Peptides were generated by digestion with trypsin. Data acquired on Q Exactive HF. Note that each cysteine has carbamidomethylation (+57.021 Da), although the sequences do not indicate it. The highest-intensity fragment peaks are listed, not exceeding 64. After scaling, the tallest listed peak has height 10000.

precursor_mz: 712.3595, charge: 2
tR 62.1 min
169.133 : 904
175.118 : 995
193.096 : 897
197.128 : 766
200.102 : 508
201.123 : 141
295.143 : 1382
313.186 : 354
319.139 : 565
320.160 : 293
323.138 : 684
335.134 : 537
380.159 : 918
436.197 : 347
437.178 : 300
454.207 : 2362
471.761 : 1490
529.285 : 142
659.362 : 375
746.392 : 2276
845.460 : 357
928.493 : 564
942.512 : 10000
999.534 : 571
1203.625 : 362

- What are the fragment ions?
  {"y8": 942.512, "y6": 746.392, "y8++": 471.761, "y1": 175.118, "internal PV-CO": 169.133, "a2": 193.096, "internal PV": 197.128, "b4": 335.134, "y5": 659.362, "y11": 1203.625, "y7": 845.460}

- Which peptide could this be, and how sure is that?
  GYGGFPVSGQWLR [high]

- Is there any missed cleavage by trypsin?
  The peptide contains none.

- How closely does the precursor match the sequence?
  Theory gives m/z 712.3595; the error is then 0.0 ppm.

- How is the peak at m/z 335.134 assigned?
  The ion at m/z 335.134 is b4, corresponding to the first 4 residues (GYGG), charge 1+.

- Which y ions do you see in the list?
  y1, y5, y6, y7, y8 and y11.